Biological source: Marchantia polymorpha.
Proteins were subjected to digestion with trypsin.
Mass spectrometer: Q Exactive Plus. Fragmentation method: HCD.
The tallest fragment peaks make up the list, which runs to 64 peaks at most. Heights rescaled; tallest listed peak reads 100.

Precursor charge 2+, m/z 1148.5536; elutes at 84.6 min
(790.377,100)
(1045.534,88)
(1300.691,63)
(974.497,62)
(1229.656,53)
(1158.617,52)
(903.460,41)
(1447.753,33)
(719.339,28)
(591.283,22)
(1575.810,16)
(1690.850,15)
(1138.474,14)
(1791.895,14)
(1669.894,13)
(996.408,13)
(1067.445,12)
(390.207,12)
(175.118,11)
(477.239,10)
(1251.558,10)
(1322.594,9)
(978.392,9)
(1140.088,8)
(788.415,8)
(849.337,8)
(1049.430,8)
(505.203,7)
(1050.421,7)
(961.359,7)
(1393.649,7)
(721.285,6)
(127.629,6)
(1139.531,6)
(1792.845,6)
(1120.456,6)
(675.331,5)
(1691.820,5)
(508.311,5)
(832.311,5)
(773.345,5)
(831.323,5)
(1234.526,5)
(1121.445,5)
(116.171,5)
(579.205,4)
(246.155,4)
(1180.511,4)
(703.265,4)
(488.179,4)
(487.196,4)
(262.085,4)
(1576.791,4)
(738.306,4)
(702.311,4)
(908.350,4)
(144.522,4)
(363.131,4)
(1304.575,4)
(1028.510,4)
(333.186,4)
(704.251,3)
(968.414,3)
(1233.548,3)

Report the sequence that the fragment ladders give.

Neutral mass 2295.093 Da (precursor m/z 1148.5536, 2+).

We read the y series from the C-terminus, starting from water plus a proton (19.018):
y1 175.118: +156.100 = R
y2 246.155: +71.037 = A
y3 333.186: +87.031 = S
y4 390.207: +57.021 = G
y5 477.239: +87.032 = S
y6 591.283: +114.044 = N
y7 719.339: +128.056 = Q
y8 790.377: +71.038 = A
y9 903.460: +113.083 = L/I
y10 974.497: +71.037 = A
y11 1045.534: +71.037 = A
y12 1158.617: +113.083 = L/I
y13 1229.656: +71.039 = A
y14 1300.691: +71.035 = A
y15 1447.753: +147.062 = F
y16 1575.810: +128.057 = Q
y17 1690.850: +115.040 = D
y18 1791.895: +101.045 = T
Subtracting the last y ion from MH+: 504.20 = a stretch of undetermined residues

The b series is read from the N-terminus and starts from a proton (1.007):
b(n) 505.203: +504.196 = a stretch of undetermined residues
b(n) 721.285: +216.082 = a mass that would fit D + T, or E + S
b(n) 849.337: +128.052 = Q
b(n) 996.408: +147.071 = F
b(n) 1067.445: +71.037 = A
b(n) 1138.474: +71.029 = A
b(n) 1251.558: +113.084 = L/I
b(n) 1322.594: +71.036 = A
b(n) 1393.649: +71.055 = A

That gives (504.196 Da)TDQFAALAALAQNSGSAR; these steps do not settle the rest. Leu and Ile weigh the same, so both are written L.

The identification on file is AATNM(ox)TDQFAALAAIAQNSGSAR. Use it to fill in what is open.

- AATNM(ox): calculated 504.200, observed 504.196
The whole peptide comes to 2295.091 Da, against 2295.093 measured.

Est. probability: 0.99
Fragment assignments:
175.118 → y1
246.155 → y2
262.085 → int NM(ox)
333.186 → y3
363.131 → int TNM(ox)
390.207 → y4
477.239 → y5
487.196 → b5-H2O
488.179 → b5-NH3
505.203 → b5
591.283 → y6
702.311 → y7-NH3
703.265 → b7-H2O
704.251 → b7-NH3
719.339 → y7
721.285 → b7
773.345 → y8-NH3
788.415 → y16++
790.377 → y8
831.323 → b8-H2O
832.311 → b8-NH3
849.337 → b8
903.460 → y9
968.414 → a9
974.497 → y10
978.392 → b9-H2O
996.408 → b9
1028.510 → y11-NH3
1045.534 → y11
1049.430 → b10-H2O
1050.421 → b10-NH3
1067.445 → b10
1120.456 → b11-H2O
1121.445 → b11-NH3
1138.474 → b11
1139.531 → prec-H2O++
1158.617 → y12
1229.656 → y13
1233.548 → b12-H2O
1234.526 → b12-NH3
1251.558 → b12
1300.691 → y14
1304.575 → b13-H2O
1322.594 → b13
1393.649 → b14
1447.753 → y15
1575.810 → y16
1690.850 → y17
1791.895 → y18